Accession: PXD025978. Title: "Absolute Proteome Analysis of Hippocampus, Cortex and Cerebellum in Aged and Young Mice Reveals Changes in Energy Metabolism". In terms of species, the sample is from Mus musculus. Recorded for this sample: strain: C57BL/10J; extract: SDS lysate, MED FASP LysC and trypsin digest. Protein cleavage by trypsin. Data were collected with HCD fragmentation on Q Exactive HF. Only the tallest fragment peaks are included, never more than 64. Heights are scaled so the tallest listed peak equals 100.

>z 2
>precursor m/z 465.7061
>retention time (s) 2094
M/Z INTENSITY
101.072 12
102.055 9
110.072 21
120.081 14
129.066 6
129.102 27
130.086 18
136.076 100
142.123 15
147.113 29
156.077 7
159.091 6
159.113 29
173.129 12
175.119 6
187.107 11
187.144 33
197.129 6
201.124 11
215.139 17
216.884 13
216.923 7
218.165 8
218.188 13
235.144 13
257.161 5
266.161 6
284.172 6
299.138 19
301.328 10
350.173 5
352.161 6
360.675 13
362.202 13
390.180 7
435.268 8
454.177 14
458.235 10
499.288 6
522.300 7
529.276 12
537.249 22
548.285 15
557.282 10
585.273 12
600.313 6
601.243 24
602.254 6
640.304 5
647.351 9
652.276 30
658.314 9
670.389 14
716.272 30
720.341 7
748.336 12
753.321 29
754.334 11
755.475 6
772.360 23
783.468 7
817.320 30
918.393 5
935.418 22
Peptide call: ITDFGM[Oxidation]CK
Conf.: 99%
PTMs: oxidation on M6 | Mass error: -1.1 ppm | Explained intensity: 35% | Bond coverage: 5 of 7 | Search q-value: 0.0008 | Precursor neutral mass: 929.398 Da
Interpreted peaks: 120.081 -> Imm-F, 129.102 -> y1-H2O, 130.086 -> y1-NH3, 147.113 -> y1, 187.144 -> a2, 197.129 -> b2-H2O, 215.139 -> b2, 390.180 -> y4-CH4SO, 454.177 -> y4, 537.249 -> y5-CH4SO, 601.243 -> y5, 652.276 -> y6-CH4SO, 716.272 -> y6, 753.321 -> y7-CH4SO, 817.320 -> y7
Apparently also in the isolation window: ISVYYNEASSHK, charge 3, m/z 466.56; its peaks: 201.124 -> b2, 284.172 -> y2, 458.235 -> y4, 658.314 -> y6, 772.360 -> y7, 935.418 -> y8